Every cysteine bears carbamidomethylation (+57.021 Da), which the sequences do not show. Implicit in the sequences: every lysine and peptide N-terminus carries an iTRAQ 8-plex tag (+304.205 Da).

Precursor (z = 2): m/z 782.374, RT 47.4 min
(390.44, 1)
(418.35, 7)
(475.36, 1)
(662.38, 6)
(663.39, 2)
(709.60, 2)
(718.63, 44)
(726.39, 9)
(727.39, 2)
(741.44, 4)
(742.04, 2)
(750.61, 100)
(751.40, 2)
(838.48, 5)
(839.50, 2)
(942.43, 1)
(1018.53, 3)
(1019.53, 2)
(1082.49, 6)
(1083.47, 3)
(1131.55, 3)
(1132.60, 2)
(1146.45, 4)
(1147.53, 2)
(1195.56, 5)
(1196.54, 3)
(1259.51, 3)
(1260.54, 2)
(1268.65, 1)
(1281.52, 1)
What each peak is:
* 726.39 = y6
* 1146.45 = y10
* 418.35 = b1 +L
* 838.48 = b5
* 727.39 = y6 isotope
* 839.50 = b5 isotope
* 1147.53 = y10 isotope
Sequence: LGM[+15.9949]TDAFM[+15.9949]EGR
Match probability: 90%
Elemental formula: C58[13C]7H106N17[15N]O22S2; Source protein: Serpin B6 (Serpinb6a, A0ABK0LM84); Residues whose order the peaks leave open: G2-D5, A6-R11

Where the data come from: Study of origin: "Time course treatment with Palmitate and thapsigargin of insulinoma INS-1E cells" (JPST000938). Species: Rattus rattus. Recorded for this sample: material: INS-1E insulinoma cells; strain: INS-1E. Proteolysis was carried out with trypsin. Mass spectrometer: LTQ Orbitrap Velos. Fragmentation method: CID. Fragments were measured at unit resolution, so match them within 0.5 m/z.